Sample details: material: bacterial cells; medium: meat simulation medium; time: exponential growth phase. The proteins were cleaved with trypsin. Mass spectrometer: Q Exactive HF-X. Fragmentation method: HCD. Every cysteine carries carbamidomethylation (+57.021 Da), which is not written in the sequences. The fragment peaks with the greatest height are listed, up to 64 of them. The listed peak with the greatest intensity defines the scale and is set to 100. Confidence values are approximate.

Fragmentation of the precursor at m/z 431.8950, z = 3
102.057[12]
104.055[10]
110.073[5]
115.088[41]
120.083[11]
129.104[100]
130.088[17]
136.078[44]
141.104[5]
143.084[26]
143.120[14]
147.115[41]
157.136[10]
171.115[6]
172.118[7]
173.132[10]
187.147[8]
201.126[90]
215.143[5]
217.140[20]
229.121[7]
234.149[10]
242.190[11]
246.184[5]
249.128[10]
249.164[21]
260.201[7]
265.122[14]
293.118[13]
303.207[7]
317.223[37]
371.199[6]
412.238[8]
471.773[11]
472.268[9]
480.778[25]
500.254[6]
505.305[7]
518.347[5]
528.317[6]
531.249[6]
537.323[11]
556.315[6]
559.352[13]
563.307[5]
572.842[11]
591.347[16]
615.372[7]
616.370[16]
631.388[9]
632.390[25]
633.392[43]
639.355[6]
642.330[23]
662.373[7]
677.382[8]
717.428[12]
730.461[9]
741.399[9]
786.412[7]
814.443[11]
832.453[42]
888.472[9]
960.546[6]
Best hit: LYEFVTEHQK (very high, 99%)
Modifications: none
Theoretical neutral mass: 1292.6401 Da
Share of listed intensity explained: 31%
Bond coverage: 5 of 9
Measured neutral mass: 1292.663 Da
Stretches of unproven order: L1-E3, T6-E7, H8-Q9
Explained peaks:
102.057[12] (imm(E))
104.055[10] (n/a)
110.073[5] (imm(H))
115.088[41] (n/a)
120.083[11] (imm(F))
129.104[100] (y1-H2O)
130.088[17] (y1-NH3)
136.078[44] (imm(Y))
141.104[5] (n/a)
143.084[26] (n/a)
143.120[14] (n/a)
147.115[41] (y1)
157.136[10] (n/a)
171.115[6] (n/a)
172.118[7] (n/a)
173.132[10] (n/a)
187.147[8] (n/a)
201.126[90] (n/a)
215.143[5] (n/a)
217.140[20] (n/a)
229.121[7] (n/a)
234.149[10] (n/a)
242.190[11] (n/a)
246.184[5] (n/a)
249.128[10] (n/a)
249.164[21] (a2)
260.201[7] (n/a)
265.122[14] (n/a)
293.118[13] (n/a)
303.207[7] (n/a)
317.223[37] (n/a)
371.199[6] (y6^2)
412.238[8] (y3)
471.773[11] (n/a)
472.268[9] (n/a)
480.778[25] (n/a)
500.254[6] (y8-H2O^2)
505.305[7] (n/a)
518.347[5] (n/a)
528.317[6] (n/a)
531.249[6] (n/a)
537.323[11] (n/a)
556.315[6] (n/a)
559.352[13] (n/a)
563.307[5] (n/a)
572.842[11] (n/a)
591.347[16] (n/a)
615.372[7] (n/a)
616.370[16] (n/a)
631.388[9] (n/a)
632.390[25] (n/a)
633.392[43] (n/a)
639.355[6] (n/a)
642.330[23] (y5)
662.373[7] (n/a)
677.382[8] (n/a)
717.428[12] (n/a)
730.461[9] (n/a)
741.399[9] (y6)
786.412[7] (n/a)
814.443[11] (n/a)
832.453[42] (n/a)
888.472[9] (y7)
960.546[6] (n/a)